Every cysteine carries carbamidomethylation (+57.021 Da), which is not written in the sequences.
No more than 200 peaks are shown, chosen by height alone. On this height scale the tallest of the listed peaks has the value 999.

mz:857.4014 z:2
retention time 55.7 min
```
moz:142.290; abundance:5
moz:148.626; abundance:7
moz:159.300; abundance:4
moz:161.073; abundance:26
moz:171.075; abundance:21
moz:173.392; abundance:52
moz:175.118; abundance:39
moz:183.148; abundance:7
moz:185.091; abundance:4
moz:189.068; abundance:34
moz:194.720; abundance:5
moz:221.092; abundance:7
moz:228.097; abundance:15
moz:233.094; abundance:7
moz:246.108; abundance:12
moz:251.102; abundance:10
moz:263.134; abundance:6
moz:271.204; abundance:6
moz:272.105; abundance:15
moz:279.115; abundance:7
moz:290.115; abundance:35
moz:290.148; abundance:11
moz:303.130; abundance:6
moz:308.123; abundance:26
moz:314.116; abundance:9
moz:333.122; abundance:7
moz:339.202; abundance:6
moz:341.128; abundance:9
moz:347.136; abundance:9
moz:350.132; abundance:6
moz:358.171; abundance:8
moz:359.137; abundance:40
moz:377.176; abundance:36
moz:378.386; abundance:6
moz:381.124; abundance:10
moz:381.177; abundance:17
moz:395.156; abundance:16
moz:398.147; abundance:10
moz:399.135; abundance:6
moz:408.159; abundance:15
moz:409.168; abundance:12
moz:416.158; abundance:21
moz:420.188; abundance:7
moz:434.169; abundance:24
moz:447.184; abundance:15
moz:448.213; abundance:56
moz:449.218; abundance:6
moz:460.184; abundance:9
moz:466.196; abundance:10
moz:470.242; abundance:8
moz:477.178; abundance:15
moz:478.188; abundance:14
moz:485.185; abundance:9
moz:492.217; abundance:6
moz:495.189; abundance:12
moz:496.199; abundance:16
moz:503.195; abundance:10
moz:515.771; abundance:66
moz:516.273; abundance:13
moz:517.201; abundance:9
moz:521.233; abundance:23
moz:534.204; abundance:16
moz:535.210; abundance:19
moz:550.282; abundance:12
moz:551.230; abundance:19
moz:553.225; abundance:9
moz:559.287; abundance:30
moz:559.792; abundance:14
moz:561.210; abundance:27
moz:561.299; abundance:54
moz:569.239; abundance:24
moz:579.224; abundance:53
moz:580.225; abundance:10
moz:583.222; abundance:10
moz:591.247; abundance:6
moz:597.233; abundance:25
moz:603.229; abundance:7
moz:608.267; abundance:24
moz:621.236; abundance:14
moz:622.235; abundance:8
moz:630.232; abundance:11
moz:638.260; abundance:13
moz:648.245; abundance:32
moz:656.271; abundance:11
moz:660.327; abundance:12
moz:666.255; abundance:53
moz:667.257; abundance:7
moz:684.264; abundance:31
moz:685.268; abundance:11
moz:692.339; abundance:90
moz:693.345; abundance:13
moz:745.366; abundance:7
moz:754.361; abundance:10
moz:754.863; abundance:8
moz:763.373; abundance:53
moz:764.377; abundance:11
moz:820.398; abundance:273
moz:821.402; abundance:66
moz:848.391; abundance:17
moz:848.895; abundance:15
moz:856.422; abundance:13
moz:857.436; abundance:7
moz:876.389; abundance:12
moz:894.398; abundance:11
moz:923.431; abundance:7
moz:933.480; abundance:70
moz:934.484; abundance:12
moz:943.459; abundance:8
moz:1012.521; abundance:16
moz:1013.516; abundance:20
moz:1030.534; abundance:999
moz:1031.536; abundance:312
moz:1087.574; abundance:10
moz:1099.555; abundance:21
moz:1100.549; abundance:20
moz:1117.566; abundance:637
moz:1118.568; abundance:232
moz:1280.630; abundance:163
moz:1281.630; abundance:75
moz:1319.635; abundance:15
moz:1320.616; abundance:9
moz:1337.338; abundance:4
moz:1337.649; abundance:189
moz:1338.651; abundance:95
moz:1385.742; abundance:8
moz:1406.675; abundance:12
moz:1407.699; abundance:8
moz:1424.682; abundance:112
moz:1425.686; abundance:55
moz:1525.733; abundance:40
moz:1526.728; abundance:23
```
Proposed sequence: GMTSGYSPIGAMLASDR
Reliability: 99%
Other possibilities: none
Modifications: none | Mass error: +1.2 ppm | Intensity explained: 87%
Peaks accounted for: y10 at 1030.534, y11 at 1117.566, y10 13C at 1031.536, y8 at 820.398, y11 13C at 1118.568, y13 at 1337.649, y12 at 1280.630, y14 at 1424.682, y13 13C at 1338.651, y6 at 692.339, y12 13C at 1281.630, y9 at 933.480, y10 2+ at 515.771, y8 13C at 821.402, y4 at 448.213, y14 13C at 1425.686, y5 at 561.299, b6-H2O at 579.224, y7 at 763.373, b7-H2O at 666.255, y15 at 1525.733, b4-H2O at 359.137, y1 at 175.118, y3 at 377.176, b3 at 290.115, b2 at 189.068, b7 at 684.264, y11 2+ at 559.287, a2 at 161.073, int SGY at 308.123, b6 at 597.233, a6 at 569.239, b5 at 434.169, y15 13C at 1526.728, b5-H2O at 416.158, y11-H2O at 1099.555, y11-H2O 13C at 1100.549, y10-NH3 at 1013.516, prec-H2O 2+ at 848.391, y10-H2O at 1012.521, int SGYS at 395.156, int TSG-H2O at 228.097, prec-H2O 2+ 13C at 848.895, b3-H2O at 272.105, y11 2+ 13C at 559.792, y10 2+ 13C at 516.273, y6 13C at 693.345, y9 13C at 934.484, int TSG at 246.108, y13-H2O 2+ at 660.327, y11-H2O 2+ at 550.282, b9-H2O at 876.389, y14-H2O at 1406.675, y7 13C at 764.377, y2 at 290.148, b9 at 894.398, b7 13C at 685.268, a7 at 656.271, b6-H2O 13C at 580.225, y15-H2O 2+ at 754.361, int YS at 251.102, y13-NH3 at 1320.616, y15-H2O 2+ 13C at 754.863, int PIGAM at 470.242, b7-H2O 13C at 667.257, int GY at 221.092, int MT at 233.094, y7-H2O at 745.366, y4 13C at 449.218, int PIGA at 339.202, int SP at 185.091

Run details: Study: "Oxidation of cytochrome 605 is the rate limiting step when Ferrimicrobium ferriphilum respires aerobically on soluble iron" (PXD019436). The sample is from Ferrimicrobium acidiphilum DSM 19497. Sample conditions: run type: fraction series; strain: DSM 19497; material: cells; fraction: basic reverse phase fraction 12. Digested with trypsin. Fragmentation was carried out by HCD, with Orbitrap Fusion as the instrument.